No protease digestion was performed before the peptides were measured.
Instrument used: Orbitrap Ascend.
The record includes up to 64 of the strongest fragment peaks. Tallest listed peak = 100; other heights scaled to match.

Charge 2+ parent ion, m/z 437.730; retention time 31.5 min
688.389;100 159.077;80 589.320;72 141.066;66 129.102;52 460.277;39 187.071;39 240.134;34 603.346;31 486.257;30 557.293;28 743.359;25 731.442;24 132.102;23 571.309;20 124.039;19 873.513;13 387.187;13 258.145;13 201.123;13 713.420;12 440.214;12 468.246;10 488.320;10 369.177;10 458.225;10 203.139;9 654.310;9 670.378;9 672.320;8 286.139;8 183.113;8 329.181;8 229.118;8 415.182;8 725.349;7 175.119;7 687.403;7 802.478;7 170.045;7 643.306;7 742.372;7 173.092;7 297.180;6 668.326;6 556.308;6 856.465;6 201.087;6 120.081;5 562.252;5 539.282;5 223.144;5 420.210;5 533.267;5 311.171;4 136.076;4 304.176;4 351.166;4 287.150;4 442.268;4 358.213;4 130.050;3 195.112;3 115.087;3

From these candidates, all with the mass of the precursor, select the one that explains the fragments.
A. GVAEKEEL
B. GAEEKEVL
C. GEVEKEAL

(C)
Per candidate, the matched b and y ions number 2 for A, 2 for B and 10 for C.

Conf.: fairly high
Annotated peaks: y6 (688.39) | a2 (159.08) | y5 (589.32) | y4 (460.28) | b2 (187.07) | int EVEK (486.26) | b7 (743.36) | y1 (132.10) | y5-H2O (571.31) | a4 (387.19) | a3 (258.15) | int EV-CO (201.12) | int EKEA (458.23) | y2 (203.14) | b6-H2O (654.31) | y6-H2O (670.38) | b6 (672.32) | b3 (286.14) | int KEA (329.18) | int EV (229.12) | b4 (415.18) | b7-H2O (725.35) | int EA-CO (173.09) | int EA (201.09) | int KEA-H2O (311.17) | y4-H2O (442.27)